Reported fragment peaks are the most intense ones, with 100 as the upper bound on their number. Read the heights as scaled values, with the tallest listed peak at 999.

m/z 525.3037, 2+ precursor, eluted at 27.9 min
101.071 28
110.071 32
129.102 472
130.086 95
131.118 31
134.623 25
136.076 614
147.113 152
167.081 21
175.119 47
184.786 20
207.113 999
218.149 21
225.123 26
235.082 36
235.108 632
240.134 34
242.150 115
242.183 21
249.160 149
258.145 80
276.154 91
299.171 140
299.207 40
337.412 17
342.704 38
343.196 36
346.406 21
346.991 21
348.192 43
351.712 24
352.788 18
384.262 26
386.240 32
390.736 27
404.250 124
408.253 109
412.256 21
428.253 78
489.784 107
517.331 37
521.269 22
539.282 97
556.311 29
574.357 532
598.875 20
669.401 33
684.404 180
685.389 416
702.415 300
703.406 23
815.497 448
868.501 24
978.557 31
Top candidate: AYIQGLKEK, confident
Elemental formula: C48H80N12O14
Precursor error: +1.1 ppm
Share of listed intensity explained: 88%
Bonds covered: 8 of 8
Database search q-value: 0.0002
Source protein: All-trans-retinol 13,14-reductase (RETSAT, Q6NUM9)
Position in protein: 175-183
Organism: Homo sapiens
Measured neutral mass: 1048.593 Da
Annotation: {"a2": 207.113, "b2": 235.108, "Imm-Y": 136.076, "y5": 574.357, "y1-H2O": 129.102, "y7": 815.497, "y6-NH3": 685.389, "y6": 702.415, "y6-H2O": 684.404, "y1": 147.113, "int IQG": 299.171, "y3": 404.250, "int IQ": 242.150, "y7 2+": 408.253, "y8 2+": 489.784, "y1-NH3": 130.086, "y2": 276.154, "y2-H2O": 258.145, "int GLKE": 428.253, "b3": 348.192, "int GLK": 299.207, "y6-H2O 2+": 342.704, "y4": 517.331, "y6-NH3 2+": 343.196, "y3-H2O": 386.240, "y8": 978.557, "Imm-Q": 101.071, "y6 2+": 351.712, "int IQGL": 412.256}

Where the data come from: Source organism: Homo sapiens. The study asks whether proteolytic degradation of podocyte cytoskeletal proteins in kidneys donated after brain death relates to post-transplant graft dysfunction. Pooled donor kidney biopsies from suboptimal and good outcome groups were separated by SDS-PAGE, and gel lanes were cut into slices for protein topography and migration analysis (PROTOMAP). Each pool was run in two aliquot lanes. Sample conditions: run type: fraction series; material: kidney cortex biopsy, pooled; fraction: gel slice 12. The peptides result from digestion with trypsin. Note that the instrument was Q Exactive HF.